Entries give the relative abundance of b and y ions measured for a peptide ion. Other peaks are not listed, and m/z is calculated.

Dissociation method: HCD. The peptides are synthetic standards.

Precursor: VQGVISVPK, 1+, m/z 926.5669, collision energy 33
147.113 : 7 y1
228.134 : 52 b2
244.166 : 72 y2
285.156 : 100 b3
343.234 : 13 y3
384.224 : 68 b4
430.266 : 29 y4
497.308 : 22 b5
543.350 : 17 y5
584.340 : 22 b6
683.409 : 16 b7
699.440 : 7 y7

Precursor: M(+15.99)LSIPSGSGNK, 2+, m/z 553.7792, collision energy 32
147.113 : 16 y1
261.127 : 57 b2
261.156 : 2 y2
323.661 : 6 y7²⁺
348.159 : 16 b3
461.243 : 8 b4
462.231 : 3 y5
549.263 : 12 y6
646.315 : 100 y7
759.400 : 18 y8
789.381 : 8 b8
846.432 : 50 y9

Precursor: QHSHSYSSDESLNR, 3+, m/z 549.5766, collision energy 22
175.119 : 6 y1
201.627 : 2 y3²⁺
245.143 : 5 y4²⁺
245.611 : 2 b4²⁺
266.125 : 6 b2
289.128 : 9 b5²⁺
289.162 : 23 y2
309.664 : 6 y5²⁺
367.177 : 9 y6²⁺
370.659 : 28 b6²⁺
402.246 : 35 y3
410.693 : 18 y7²⁺
414.175 : 28 b7²⁺
454.209 : 12 y8²⁺
457.691 : 12 b8²⁺
489.278 : 100 y4
490.216 : 6 b4
515.205 : 26 b9²⁺
535.741 : 7 y9²⁺
577.248 : 9 b5
579.257 : 10 y10²⁺
579.726 : 32 b10²⁺
618.321 : 67 y5
623.242 : 9 b11²⁺
647.787 : 6 y11²⁺
691.303 : 36 y12²⁺
733.348 : 62 y6
740.311 : 6 b6
759.832 : 13 y13²⁺
820.380 : 64 y7
827.343 : 5 b7
907.412 : 78 y8
1070.475 : 9 y9
1157.507 : 5 y10

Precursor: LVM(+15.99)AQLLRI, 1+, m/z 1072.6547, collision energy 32
213.160 : 16 b2
288.203 : 13 y2
360.195 : 20 b3
401.287 : 11 y3
431.232 : 14 b4
514.371 : 10 y4
559.291 : 20 b5
642.430 : 15 y5
672.375 : 20 b6
713.467 : 43 y6
785.459 : 8 b7
941.560 : 13 b8
959.571 : 100 y8

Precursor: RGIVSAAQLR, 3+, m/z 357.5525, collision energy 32
175.119 : 36 y1
208.634 : 2 y3²⁺
214.130 : 9 b2
244.153 : 3 y4²⁺
257.161 : 3 b5²⁺
288.203 : 30 y2
327.214 : 96 b3
416.262 : 58 y3
426.282 : 49 b4
487.299 : 100 y4
513.314 : 38 b5
558.336 : 46 y5
584.352 : 33 b6
645.368 : 53 y6
655.389 : 4 b7